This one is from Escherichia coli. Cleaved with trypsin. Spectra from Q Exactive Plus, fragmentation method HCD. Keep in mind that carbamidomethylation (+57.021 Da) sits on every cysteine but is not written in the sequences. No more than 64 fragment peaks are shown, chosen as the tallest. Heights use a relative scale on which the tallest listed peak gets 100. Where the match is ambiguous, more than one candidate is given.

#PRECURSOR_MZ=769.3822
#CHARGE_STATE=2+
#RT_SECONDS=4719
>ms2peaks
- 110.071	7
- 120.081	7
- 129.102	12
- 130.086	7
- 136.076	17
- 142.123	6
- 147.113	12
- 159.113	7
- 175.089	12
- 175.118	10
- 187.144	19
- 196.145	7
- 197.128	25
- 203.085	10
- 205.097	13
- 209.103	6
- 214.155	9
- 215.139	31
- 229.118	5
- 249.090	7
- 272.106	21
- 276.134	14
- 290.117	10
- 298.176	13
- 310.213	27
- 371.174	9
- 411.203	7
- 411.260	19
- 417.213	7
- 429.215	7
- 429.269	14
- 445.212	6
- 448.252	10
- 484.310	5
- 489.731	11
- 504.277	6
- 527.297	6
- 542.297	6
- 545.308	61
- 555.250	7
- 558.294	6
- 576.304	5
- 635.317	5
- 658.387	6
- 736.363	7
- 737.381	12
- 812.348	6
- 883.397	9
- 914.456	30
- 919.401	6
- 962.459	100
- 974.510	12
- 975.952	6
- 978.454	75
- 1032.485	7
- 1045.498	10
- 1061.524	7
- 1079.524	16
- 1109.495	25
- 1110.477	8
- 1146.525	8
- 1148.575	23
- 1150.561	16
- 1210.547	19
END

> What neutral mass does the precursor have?
With 1.00728 as the proton mass, (m/z − 1.00728) × 2 = 1536.750 Da.

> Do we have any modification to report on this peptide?
The answer is yes: oxidation on M5.

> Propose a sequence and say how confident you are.
* LTLTM[Oxidation]PETMSIER | 0.98

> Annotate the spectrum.
175.118: y1+
187.144: a2+
197.128: b2-H2O+
215.139: b2+
310.213: b3-H2O+
411.260: b4-H2O+
429.269: b4+
504.277: y4+
555.250: y9++
558.294: b5-H2O+
576.304: b5+
635.317: y5+
736.363: y6+
737.381: p-CH4SO++
962.459: y8+
1045.498: y9-CH4SO+
1109.495: y9+
1210.547: y10+